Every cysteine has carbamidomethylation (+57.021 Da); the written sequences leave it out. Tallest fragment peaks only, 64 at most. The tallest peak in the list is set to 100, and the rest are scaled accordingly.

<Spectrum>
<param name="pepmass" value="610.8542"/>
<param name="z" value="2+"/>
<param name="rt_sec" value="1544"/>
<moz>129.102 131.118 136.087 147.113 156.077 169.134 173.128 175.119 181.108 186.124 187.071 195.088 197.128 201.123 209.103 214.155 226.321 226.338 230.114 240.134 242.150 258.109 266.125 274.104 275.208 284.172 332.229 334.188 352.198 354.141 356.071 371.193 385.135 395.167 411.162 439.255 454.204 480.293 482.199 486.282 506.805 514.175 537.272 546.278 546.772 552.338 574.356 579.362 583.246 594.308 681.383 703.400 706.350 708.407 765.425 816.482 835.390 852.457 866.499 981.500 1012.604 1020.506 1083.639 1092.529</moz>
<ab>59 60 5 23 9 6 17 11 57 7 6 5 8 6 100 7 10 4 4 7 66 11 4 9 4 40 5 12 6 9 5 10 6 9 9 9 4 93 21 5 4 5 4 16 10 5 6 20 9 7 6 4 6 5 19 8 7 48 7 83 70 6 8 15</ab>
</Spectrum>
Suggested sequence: HAPVLELEGKK, secure
Modified residues: none | Calculated mass: 1219.6925 Da | Precursor error: +1.1 ppm | Intensity explained: 33% | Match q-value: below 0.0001 | From protein: Adenylyl cyclase-associated protein 2 (Cap2, P52481) | Position in protein: 321-331 | Taxon: Rattus norvegicus | Precursor neutral mass: 1219.694 Da
Labelled peaks: 129.102 y1-H2O, 147.113 y1, 181.108 a2, 209.103 b2, 275.208 y2, 332.229 y3, 439.255 internal-PVLE, 506.805 y9++, 552.338 internal-PVLEL, 574.356 y5, 681.383 internal-PVLELE, 703.400 y6, 816.482 y7, 1012.604 y9, 1083.639 y10
Apparently also in the isolation window: LQESGEVPVHK/2 at m/z 611.83, with 242.150 b2, 284.172 y2, 371.193 b3, 480.293 y4, 579.362 y5, 708.407 y6, 765.425 y7, 852.457 y8, 981.500 y9

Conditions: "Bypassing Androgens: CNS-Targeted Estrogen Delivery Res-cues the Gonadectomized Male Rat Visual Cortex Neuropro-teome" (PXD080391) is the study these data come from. The sample was prepared from Rattus norvegicus. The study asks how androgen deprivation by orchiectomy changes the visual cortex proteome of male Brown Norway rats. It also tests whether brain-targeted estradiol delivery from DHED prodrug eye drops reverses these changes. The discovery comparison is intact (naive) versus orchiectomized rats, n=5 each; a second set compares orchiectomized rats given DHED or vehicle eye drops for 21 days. The protease here was trypsin. Data were collected on Orbitrap Exploris 480.